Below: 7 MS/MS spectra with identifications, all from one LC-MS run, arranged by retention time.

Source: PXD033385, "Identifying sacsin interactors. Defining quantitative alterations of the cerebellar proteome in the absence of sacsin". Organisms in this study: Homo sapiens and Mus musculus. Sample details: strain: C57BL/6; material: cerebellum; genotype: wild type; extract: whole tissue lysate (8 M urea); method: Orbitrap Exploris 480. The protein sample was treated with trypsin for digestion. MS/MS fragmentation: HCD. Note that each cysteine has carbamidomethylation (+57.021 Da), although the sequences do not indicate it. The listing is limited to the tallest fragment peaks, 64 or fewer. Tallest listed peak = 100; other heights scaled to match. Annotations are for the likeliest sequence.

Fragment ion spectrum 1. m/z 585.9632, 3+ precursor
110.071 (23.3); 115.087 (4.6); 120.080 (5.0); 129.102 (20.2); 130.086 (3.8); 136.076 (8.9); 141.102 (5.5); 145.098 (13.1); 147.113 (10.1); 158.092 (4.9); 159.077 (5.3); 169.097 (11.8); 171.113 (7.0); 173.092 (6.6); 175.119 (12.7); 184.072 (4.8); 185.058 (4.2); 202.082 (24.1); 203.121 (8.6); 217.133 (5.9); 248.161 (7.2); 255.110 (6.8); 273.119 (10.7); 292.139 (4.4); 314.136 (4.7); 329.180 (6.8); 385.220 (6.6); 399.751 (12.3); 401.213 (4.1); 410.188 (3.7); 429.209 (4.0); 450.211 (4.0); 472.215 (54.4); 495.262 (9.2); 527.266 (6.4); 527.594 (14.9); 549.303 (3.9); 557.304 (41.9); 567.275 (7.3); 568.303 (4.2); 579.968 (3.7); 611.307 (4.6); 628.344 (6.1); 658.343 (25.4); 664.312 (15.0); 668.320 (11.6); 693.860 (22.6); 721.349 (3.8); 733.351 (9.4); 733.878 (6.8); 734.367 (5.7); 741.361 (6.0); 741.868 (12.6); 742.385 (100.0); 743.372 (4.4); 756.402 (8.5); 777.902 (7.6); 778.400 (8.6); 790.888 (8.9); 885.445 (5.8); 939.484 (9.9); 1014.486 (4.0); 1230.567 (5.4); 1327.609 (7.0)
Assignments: y1 = 175.119 | y7^2+ = 399.751 | y10^2+ = 549.303 | y12^2+ = 658.343 | y13^2+ = 693.860 | y14^2+ = 742.385 | y14^3+ = 495.262 | y15^2+ = 777.902 | b2 = 202.082 | b3 = 273.119 | y1-NH3 = 158.092 | y14-NH3^2+ = 733.878 | b2-H2O = 184.072 | b2-NH3 = 185.058 | b3-H2O = 255.110 | y15^2+ isotope = 778.400
Leading candidate: NSAPASMSPDGTRVIPR (90%)
Elemental formula: C72H122N24O25S; Precursor mass error: -3.2 ppm; Protein: Dedicator of cytokinesis protein 4 (Dock4, P59764)

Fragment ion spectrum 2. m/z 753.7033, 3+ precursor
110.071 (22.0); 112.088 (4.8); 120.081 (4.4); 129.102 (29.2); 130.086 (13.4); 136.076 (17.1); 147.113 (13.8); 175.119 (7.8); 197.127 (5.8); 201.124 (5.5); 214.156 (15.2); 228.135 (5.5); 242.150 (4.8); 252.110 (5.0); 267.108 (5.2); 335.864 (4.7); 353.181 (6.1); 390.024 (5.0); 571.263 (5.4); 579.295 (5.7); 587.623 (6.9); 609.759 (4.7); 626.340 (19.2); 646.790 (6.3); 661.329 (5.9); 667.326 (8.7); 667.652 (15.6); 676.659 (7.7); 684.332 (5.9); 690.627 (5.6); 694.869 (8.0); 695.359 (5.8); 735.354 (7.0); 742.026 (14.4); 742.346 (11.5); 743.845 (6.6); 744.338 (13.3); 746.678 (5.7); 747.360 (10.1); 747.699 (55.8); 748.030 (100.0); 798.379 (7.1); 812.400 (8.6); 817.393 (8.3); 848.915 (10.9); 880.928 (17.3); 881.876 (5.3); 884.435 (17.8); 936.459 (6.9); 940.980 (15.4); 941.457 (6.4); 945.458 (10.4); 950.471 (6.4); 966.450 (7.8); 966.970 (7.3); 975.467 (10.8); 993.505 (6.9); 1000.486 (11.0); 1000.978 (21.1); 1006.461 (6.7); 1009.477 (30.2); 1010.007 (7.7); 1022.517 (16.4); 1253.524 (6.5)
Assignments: y1 = 147.113 | y6 = 695.359 | y11^2+ = 626.340 | y14^2+ = 812.400 | y15^2+ = 880.928 | y16^2+ = 945.458 | y17^2+ = 1009.477 | b2 = 242.150 | b17^2+ = 975.467 | y1-H2O = 129.102 | y1-NH3 = 130.086 | y16-H2O^2+ = 936.459 | y17-H2O^2+ = 1000.486 | y17-NH3^2+ = 1000.978 | b3-NH3 = 353.181 | b17-H2O^2+ = 966.450 | b17-NH3^2+ = 966.970 | a2 = 214.156 | prec-H2O^3+ = 747.699 | prec-NH3^3+ = 748.030 | LS internal = 201.124 | EH internal = 267.108 | immonium H = 110.071 | immonium R-NH3 = 112.088 | immonium Y = 136.076
Leading candidate: QIQEHEQDSALREQLSGYK (90%)
Elemental formula: C95H151N29O35; Precursor mass error: -2.1 ppm

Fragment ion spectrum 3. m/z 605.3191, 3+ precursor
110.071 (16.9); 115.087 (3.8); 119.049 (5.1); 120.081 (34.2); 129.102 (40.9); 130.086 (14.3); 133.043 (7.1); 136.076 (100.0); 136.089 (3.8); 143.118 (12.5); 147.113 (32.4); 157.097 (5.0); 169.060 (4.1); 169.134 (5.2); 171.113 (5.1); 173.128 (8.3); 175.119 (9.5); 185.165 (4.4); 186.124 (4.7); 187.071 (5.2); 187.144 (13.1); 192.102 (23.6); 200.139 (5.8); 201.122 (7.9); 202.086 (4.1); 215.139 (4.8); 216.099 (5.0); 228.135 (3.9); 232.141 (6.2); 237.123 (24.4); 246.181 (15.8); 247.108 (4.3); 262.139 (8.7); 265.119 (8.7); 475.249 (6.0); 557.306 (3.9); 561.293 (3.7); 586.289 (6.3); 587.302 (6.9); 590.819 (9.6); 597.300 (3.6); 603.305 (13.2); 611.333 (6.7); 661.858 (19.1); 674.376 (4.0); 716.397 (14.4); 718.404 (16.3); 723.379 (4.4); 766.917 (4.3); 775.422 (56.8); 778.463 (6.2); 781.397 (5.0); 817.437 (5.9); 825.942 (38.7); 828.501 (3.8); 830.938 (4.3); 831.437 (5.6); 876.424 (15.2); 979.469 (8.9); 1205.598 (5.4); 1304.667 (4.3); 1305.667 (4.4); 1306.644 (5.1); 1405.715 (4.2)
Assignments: y1 = 147.113 | y2 = 246.181 | y3^2+ = 173.128 | y7 = 674.376 | y11^2+ = 611.333 | y12^2+ = 661.858 | y13^2+ = 718.404 | y14^2+ = 775.422 | y15^2+ = 825.942 | b2 = 265.119 | y1-H2O = 129.102 | y1-NH3 = 130.086 | y12-NH3 = 1305.667 | y15-NH3^2+ = 817.437 | b2-H2O = 247.108 | a2 = 237.123 | GV internal = 157.097 | LT-CO internal = 187.144 | NL-CO internal = 200.139 | LT internal = 215.139 | TN internal = 216.099 | NL internal = 228.135 | immonium Y = 136.076
Leading candidate: YTNLTLRDYSGQGVVK (99%)
Elemental formula: C80H128N22O26; Precursor mass error: -0.8 ppm; Protein: WD repeat-containing protein 1 (Wdr1, O88342)

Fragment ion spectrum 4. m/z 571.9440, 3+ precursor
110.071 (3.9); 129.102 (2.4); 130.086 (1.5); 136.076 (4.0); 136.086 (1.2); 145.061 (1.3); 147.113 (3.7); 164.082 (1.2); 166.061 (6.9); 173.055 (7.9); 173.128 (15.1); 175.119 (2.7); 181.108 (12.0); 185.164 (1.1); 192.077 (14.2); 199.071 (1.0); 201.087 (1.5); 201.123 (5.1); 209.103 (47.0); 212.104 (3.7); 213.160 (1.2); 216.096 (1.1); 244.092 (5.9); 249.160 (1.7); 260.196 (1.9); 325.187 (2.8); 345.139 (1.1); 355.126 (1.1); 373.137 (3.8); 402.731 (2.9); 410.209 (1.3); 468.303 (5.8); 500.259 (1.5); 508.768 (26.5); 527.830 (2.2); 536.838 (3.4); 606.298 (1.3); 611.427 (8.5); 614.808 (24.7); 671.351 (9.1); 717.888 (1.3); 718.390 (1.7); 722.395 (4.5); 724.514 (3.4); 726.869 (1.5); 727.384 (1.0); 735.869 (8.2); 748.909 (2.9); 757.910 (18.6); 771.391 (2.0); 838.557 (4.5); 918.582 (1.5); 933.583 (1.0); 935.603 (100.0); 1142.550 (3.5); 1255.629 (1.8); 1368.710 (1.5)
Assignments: y1 = 175.119 | y7^2+ = 402.731 | y9^2+ = 508.768 | y11^2+ = 614.808 | y12^2+ = 671.351 | y13^2+ = 735.869 | y14^2+ = 771.391 | b2 = 173.055 | b3 = 244.092 | b4 = 373.137 | y9-NH3^2+ = 500.259 | y11-NH3^2+ = 606.298 | y13-H2O^2+ = 726.869 | b4-H2O = 355.126 | a2 = 145.061 | a3 = 216.096 | a4 = 345.139
Leading candidate: DGAELPDPDRMVVSGR (90%)
Elemental formula: C70H116N22O26S; Precursor mass error: -2.9 ppm; Protein: Cell adhesion molecule 2 (Cadm2, Q8BLQ9)

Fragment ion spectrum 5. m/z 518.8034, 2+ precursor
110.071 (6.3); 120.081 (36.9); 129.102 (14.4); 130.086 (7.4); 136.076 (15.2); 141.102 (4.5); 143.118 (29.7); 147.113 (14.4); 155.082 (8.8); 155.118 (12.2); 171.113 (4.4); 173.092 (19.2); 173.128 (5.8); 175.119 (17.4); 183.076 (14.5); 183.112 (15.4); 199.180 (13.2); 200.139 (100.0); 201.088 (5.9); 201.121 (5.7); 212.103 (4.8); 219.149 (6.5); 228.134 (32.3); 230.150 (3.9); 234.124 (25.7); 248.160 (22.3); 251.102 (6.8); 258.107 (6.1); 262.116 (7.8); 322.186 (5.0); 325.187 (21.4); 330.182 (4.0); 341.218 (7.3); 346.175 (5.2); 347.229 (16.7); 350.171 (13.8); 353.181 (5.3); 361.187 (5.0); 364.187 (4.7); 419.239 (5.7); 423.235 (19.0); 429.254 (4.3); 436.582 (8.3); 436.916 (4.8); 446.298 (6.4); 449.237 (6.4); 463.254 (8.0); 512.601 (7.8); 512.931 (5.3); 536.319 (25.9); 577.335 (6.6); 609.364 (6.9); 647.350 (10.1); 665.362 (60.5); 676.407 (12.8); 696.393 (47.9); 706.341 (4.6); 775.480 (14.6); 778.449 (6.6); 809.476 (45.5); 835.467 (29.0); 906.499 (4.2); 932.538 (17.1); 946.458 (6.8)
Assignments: y1 = 147.113 | y2 = 248.160 | y3 = 347.229 | y4 = 446.298 | y5 = 609.364 | y6 = 696.393 | y7 = 809.476 | b2 = 228.134 | b3 = 341.218 | y1-H2O = 129.102 | y1-NH3 = 130.086 | y2-H2O = 230.150 | a2 = 200.139 | ISY-H2O internal = 346.175 | SYV internal = 350.171 | ISY internal = 364.187 | SYVV internal = 449.237 | ISYV internal = 463.254 | immonium Y = 136.076
Leading candidate: NLISYVVTK (99%)
Elemental formula: C48H81N11O14; Precursor mass error: -4.0 ppm; Protein: LETM1 domain-containing protein 1 (Letmd1, Q924L1)
Apparently also in the isolation window: NFVVVMVTK [z=2] - b2 = 262.116 | b3 = 361.187 | y5 = 577.335 | y6 = 676.407 | y7 = 775.480

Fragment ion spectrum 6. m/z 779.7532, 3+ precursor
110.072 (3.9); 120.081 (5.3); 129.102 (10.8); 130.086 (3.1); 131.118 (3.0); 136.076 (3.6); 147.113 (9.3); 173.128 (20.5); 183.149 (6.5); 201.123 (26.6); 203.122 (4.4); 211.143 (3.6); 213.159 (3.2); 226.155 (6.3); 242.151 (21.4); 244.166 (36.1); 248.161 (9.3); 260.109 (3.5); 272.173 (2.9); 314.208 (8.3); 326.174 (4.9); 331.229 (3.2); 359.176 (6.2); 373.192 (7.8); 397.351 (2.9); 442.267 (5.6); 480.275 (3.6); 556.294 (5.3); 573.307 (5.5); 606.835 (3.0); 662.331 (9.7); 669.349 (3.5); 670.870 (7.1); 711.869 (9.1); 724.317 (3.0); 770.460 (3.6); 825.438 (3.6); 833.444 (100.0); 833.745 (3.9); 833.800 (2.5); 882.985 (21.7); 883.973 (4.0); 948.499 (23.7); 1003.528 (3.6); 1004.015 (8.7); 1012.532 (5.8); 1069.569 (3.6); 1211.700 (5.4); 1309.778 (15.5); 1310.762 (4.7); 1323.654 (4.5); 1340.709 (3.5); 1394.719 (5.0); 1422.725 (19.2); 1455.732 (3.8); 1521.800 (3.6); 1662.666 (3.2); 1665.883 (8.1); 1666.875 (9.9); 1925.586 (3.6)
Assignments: y1 = 147.113 | y2 = 244.166 | y12 = 1340.709 | y13 = 1455.732 | y15 = 1665.883 | y15^2+ = 833.444 | y16^2+ = 882.985 | y17^2+ = 948.499 | y18^2+ = 1012.532 | b2 = 201.123 | b3 = 314.208 | b4 = 442.267 | b5 = 573.307 | y1-H2O = 129.102 | y1-NH3 = 130.086 | y2-H2O = 226.155 | y18-H2O^2+ = 1003.528 | y18-NH3^2+ = 1004.015 | a2 = 173.128 | PL-CO internal = 183.149 | PL internal = 211.143 | LQ internal = 242.151 | QM internal = 260.109 | PLD internal = 326.174 | QMV internal = 359.176 | LQM internal = 373.192 | y15 isotope = 1666.875
Leading candidate: SLLQMVPLDEGTSERPLQVPK (90%)
Elemental formula: C102H173N27O33S; Precursor mass error: -1.4 ppm; Protein: Inositol polyphosphate 5-phosphatase OCRL (Ocrl, Q6NVF0)

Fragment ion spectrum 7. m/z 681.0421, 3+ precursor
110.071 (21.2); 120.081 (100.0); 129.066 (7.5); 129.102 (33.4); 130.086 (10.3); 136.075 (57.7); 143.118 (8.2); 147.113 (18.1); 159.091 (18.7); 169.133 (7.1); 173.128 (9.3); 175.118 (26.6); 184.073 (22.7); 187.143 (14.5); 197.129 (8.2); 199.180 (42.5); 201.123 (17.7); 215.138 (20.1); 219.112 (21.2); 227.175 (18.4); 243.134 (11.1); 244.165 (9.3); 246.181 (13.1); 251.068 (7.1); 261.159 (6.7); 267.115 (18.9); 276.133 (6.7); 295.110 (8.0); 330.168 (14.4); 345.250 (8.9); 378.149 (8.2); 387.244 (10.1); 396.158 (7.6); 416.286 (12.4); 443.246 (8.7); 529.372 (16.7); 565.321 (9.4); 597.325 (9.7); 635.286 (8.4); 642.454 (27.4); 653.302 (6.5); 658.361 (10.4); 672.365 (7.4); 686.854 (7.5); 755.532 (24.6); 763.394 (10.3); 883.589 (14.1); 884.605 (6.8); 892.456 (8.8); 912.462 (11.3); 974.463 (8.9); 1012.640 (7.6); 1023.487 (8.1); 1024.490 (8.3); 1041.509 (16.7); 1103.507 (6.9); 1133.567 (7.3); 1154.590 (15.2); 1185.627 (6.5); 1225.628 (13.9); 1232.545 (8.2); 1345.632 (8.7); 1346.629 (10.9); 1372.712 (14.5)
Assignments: y1 = 175.118 | y4 = 597.325 | y7 = 912.462 | y8 = 1041.509 | y9 = 1154.590 | y10 = 1225.628 | y11 = 1372.712 | y11^2+ = 686.854 | b2 = 227.175 | b4 = 443.246 | y8-H2O = 1023.487 | y8-NH3 = 1024.490 | a2 = 199.180 | LTD internal = 330.168 | immonium H = 110.071 | immonium F = 120.081 | immonium W = 159.091
Leading candidate: LLTDLLFALETDVHVWR (99%)
Elemental formula: C96H149N23O26; Precursor mass error: +0.0 ppm